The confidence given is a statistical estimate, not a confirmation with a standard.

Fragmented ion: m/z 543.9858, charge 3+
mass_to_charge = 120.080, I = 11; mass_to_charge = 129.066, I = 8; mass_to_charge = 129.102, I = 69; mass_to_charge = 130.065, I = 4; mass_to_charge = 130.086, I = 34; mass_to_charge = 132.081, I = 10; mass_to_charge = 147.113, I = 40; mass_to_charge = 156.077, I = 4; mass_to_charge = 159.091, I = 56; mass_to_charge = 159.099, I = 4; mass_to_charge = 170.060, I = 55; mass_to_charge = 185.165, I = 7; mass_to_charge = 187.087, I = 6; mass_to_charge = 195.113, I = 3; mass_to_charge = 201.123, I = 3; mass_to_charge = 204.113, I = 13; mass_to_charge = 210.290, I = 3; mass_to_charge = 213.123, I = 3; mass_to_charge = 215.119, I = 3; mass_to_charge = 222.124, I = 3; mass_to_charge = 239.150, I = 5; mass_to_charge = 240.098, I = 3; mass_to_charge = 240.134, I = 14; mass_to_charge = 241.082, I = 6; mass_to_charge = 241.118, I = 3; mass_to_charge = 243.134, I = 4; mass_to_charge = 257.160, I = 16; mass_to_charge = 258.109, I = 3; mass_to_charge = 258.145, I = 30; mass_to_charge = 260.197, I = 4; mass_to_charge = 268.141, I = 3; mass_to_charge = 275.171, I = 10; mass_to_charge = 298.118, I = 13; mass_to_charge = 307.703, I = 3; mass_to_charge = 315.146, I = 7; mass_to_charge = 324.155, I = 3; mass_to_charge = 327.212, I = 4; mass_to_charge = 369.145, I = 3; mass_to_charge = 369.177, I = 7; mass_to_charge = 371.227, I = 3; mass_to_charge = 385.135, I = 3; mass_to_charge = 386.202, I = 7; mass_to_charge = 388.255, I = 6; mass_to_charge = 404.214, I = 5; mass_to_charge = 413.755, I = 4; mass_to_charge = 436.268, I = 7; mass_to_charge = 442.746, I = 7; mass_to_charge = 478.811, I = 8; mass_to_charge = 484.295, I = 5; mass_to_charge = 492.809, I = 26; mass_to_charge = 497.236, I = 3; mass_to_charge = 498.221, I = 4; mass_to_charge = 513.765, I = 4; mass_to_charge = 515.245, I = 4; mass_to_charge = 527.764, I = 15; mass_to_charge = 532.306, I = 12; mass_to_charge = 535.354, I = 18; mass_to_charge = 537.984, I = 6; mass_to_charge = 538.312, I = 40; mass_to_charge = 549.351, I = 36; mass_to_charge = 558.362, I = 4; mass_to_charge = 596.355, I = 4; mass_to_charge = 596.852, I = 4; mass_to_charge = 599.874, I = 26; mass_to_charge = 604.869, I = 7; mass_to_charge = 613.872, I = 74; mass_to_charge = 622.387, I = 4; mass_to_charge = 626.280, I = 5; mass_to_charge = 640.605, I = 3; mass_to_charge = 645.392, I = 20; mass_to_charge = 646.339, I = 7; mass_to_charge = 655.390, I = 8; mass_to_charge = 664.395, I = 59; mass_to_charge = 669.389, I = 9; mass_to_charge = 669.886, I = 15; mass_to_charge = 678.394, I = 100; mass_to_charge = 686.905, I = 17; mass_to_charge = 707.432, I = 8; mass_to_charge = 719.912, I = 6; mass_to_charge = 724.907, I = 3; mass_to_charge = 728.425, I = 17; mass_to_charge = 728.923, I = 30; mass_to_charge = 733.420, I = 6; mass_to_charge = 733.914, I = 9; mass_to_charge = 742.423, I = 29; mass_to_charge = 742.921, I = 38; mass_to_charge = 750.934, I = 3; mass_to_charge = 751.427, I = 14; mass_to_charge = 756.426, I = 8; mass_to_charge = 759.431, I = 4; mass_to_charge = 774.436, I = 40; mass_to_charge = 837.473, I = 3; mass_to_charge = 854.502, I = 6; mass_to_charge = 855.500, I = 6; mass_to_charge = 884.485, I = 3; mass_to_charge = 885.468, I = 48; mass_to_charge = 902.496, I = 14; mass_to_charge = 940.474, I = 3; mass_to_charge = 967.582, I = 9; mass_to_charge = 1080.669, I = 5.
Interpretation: QRIVRAFLIEEQK
Probability correct: 0.99
Elemental formula: C73H124N22O20
Intensity explained: 55%
Bonds covered: 7 of 12
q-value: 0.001
Protein: Large ribosomal subunit protein eL34 (LOC113503678, A0A7E5WME8)
Organism: Trichoplusia ni
Observed mass: 1628.936 Da
Order taken from the database: Q1-R5, A6-F7
Annotation:
b11++	678.394
b10++	613.872
y1-H2O	129.102
y11-H2O++	664.395
y1	147.113
prec-NH3+++	538.312
b12++ iso1	742.921
b9++	549.351
y1-NH3	130.086
y2-NH3	258.145
b12++	742.423
b8++	492.809
y2-H2O	257.160
b11-NH3++	669.886
imm F	120.080
y2	275.171
b8-NH3	967.582
b12-NH3++	733.914
b11-H2O++	669.389
b6-NH3	707.432
y3-H2O	386.202
b10-H2O++	604.869
y5	646.339
b7++	436.268
b12-H2O++	733.420
b7-NH3 iso1	855.500
prec-H2O+++	537.984
b7-NH3	854.502
b8-NH3++	484.295
b9-NH3	1080.669
y3	404.214
y4-H2O	515.245
b5++	327.212
y6	759.431
internal IE	243.134
internal EQ	258.109
b2-NH3	268.141
internal EQ-H2O	240.098

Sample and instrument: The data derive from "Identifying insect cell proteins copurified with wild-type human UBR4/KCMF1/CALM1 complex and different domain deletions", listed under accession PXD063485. Taxonomy: Trichoplusia ni. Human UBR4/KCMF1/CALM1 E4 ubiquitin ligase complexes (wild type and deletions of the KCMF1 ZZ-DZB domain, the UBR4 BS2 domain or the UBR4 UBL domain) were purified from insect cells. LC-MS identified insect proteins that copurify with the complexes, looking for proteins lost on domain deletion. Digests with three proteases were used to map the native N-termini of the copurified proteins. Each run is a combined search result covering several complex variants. Experimental condition: strain: High Five cells; material: purified recombinant human UBR4/KCMF1/CALM1 complex with copurified insect proteins; extract: HisTrap affinity and size-exclusion purification. Protease used: trypsin. MS/MS on Orbitrap Exploris 480, fragmentation by HCD.